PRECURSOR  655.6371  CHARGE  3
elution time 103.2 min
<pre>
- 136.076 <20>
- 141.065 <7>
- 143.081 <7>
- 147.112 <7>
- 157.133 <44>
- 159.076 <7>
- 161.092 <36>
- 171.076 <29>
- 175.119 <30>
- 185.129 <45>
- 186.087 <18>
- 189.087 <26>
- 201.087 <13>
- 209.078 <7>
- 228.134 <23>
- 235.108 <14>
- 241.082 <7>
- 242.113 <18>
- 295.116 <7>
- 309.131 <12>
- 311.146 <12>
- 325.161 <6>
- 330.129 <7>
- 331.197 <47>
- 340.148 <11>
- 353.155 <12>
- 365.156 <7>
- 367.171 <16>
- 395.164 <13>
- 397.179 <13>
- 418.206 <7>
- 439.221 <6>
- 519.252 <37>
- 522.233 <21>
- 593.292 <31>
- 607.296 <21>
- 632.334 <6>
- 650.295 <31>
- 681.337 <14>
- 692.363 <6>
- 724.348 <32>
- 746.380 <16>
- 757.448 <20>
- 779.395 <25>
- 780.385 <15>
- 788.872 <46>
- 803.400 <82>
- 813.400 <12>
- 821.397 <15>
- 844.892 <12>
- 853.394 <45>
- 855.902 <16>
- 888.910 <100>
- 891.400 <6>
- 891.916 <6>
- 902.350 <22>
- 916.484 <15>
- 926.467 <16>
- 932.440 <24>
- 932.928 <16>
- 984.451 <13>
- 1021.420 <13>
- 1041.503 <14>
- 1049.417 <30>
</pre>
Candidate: no confident match

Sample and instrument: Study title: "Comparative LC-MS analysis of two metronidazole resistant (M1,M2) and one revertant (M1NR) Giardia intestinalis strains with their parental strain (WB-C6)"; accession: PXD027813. Organism of origin: Giardia lamblia ATCC 50803. For digestion, trypsin was used. Tandem mass spectra were obtained on Q Exactive Plus by means of HCD fragmentation.